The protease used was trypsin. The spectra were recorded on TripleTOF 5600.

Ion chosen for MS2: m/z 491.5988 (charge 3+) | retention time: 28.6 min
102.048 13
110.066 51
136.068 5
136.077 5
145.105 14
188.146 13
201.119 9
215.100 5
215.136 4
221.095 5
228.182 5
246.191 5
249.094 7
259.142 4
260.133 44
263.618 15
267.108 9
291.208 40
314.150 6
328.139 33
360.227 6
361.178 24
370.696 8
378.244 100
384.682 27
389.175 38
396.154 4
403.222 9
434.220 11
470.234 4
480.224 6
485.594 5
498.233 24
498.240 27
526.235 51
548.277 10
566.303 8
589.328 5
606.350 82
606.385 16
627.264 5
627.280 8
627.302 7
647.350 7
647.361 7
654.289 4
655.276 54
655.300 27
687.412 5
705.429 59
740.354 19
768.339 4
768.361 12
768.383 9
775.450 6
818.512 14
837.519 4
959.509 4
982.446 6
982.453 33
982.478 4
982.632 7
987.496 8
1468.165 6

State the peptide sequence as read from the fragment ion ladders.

The precursor at m/z 491.5988, charge 3+, has a neutral mass of 1471.775 Da.

y series, C-terminal residue first, counted from water plus a proton (19.018):
y1 291.208: +272.190 = K(+144.10)
y2 378.244: +87.036 = S
y4 606.350: +228.106 = possibly D + L/I, or E + V, or M + P (order not shown)
y5 705.429: +99.079 = V
y6 818.512: +113.083 = L/I
Whole peptide (MH+) minus the last y ion: 654.27 = a gap, not read here

b fragments, read from the N-terminus, starting with one proton (1.007):
b1 260.133: +259.126 = D with the terminal +144.10
b2 389.175: +129.042 = E
b3 526.235: +137.060 = H
b4 655.276: +129.041 = E
b5 768.361: +113.085 = L/I
b7 982.453: +214.092 = possibly D + V (order not shown)
MH+ - H2O - last b ion: 472.32 = a gap, not read here

The complement of y 606.350 lies 115.01 from b 982.453: D
The complement of y 378.244 lies 113.09 from b 982.453: L/I

Record: peptide (+144.10)-DEHEIVDLSK(+144.10), matched; mass 1471.776 Da, calculated. Note that the steps do not separate L from I.

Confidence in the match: very strong
Matched peaks: [(215.100, "VD internal"), (260.133, "b1"), (263.618, "b3^2"), (267.108, "EH internal"), (291.208, "y1"), (328.139, "b4^2"), (360.227, "y2-18"), (361.178, "a2"), (378.244, "y2"), (384.682, "b5^2"), (389.175, "b2"), (434.220, "b6^2"), (485.594, "parent-18^3"), (498.240, "a3"), (526.235, "b3"), (548.277, "b8^2"), (589.328, "y4-17"), (606.350, "y4"), (627.280, "a4"), (655.276, "b4"), (687.412, "y5-18"), (705.429, "y5"), (768.361, "b5"), (818.512, "y6"), (982.453, "b7")]